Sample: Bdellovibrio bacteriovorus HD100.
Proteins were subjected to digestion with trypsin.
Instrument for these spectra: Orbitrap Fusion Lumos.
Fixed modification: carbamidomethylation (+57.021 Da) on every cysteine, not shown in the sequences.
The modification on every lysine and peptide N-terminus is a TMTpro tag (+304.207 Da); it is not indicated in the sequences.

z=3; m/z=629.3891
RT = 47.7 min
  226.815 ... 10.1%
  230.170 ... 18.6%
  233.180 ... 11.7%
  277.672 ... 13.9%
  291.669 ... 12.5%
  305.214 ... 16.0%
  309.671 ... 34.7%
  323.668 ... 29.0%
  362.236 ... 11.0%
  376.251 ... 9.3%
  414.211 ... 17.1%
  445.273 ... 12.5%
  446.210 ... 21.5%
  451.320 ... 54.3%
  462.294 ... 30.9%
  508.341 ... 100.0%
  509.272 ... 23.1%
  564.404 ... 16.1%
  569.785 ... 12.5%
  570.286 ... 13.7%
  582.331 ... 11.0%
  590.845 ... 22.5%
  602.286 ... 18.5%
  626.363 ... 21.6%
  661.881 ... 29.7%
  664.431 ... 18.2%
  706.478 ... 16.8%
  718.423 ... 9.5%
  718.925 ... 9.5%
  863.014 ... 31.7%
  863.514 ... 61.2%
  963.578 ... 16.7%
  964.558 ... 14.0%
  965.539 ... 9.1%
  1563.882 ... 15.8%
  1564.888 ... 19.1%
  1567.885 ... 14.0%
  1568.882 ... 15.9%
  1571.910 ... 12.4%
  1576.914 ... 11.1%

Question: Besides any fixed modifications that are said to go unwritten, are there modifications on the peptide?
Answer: None to report.

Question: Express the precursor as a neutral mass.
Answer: That works out to 1885.145 Da: (m/z − 1.00728) × 3.

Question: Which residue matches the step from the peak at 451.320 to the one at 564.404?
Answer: A difference of 113.084 is observed; it matches leucine or isoleucine (L/I), residue mass 113.084.

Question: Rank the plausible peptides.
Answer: AKDGAEAAIK
Est. probability: 0.99
Other candidates: n/a

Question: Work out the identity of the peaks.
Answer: {"intact tag": 305.214, "b1": 376.251, "y6-NH3²⁺": 445.273, "y1": 451.320, "b3²⁺": 462.294, "y2": 564.404, "b6-NH3²⁺": 582.331, "b6²⁺": 590.845, "b7²⁺": 626.363, "b8²⁺": 661.881, "y4": 706.478, "b9²⁺": 718.423, "b9²⁺+i": 718.925, "y7": 963.578}

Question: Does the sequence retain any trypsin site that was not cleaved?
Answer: The enzyme failed to cut after K2, giving a count of 1.

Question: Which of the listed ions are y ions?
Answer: y1, y2, y4 and y7.